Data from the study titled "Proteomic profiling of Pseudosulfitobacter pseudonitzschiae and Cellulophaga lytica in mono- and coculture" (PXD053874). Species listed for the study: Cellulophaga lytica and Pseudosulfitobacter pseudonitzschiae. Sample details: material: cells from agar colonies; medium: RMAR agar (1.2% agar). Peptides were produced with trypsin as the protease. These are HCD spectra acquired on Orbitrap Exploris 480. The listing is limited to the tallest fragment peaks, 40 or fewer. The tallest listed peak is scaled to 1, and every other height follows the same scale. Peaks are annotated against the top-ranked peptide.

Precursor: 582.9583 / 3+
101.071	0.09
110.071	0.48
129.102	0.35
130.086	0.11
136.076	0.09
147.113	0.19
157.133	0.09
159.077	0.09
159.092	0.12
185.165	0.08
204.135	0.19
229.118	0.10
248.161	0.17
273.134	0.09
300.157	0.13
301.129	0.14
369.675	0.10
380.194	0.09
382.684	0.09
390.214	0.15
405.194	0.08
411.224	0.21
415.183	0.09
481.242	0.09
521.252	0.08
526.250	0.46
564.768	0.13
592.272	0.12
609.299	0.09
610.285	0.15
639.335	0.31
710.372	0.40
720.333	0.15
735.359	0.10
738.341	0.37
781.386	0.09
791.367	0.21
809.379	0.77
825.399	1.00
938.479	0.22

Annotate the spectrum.
101.071 imm. Q
110.071 imm. H
129.102 y1-H2O+
130.086 y1-NH3+
136.076 imm. Y
147.113 y1+
229.118 int LD
248.161 y2+
300.157 int ALD
369.675 b6++
380.194 b3+
405.194 b7++
411.224 y3+
415.183 int DAID
481.242 b4+
526.250 y4+
592.272 b5-H2O+
610.285 b5+
639.335 y5+
710.372 y6+
720.333 b6-H2O+
738.341 b6+
781.386 a7+
791.367 b7-H2O+
809.379 b7+
825.399 y7+
938.479 y8+

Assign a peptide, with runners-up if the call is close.
ELHTEQALDAIDYTK (almost certain, 99%)

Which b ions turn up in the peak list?
b3, b4, b5, b6 and b7.